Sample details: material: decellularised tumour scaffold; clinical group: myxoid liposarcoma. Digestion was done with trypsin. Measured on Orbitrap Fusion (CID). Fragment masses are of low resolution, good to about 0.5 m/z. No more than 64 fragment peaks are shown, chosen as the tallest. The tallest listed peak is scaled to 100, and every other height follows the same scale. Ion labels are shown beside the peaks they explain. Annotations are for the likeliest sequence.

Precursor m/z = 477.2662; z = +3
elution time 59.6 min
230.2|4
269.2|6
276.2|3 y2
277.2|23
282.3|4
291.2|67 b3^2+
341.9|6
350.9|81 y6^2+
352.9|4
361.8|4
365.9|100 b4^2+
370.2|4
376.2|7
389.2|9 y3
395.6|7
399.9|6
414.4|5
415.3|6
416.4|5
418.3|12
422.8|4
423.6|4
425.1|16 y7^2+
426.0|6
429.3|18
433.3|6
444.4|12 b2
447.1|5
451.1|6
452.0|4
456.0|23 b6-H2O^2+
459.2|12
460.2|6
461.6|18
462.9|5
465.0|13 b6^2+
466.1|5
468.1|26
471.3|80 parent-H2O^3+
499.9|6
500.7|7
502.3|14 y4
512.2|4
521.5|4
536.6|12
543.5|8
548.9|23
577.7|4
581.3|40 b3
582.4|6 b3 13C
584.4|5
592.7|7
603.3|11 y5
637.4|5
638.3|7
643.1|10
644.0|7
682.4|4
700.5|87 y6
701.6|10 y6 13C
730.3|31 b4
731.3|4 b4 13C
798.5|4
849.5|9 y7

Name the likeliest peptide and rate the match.
(tmt)-ITHC(mmts)PTLLTR - 99%

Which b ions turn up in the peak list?
b2, b3, b4 and b6.

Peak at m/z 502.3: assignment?
You are looking at y4 at m/z 502.3, which corresponds to the last 4 residues (LLTR), charge 1+.

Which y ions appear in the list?
y2, y3, y4, y5, y6 and y7.

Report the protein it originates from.
Structural maintenance of chromosomes flexible hinge domain-containing protein 1 (SMCHD1, A6NHR9), residues 1853 to 1862.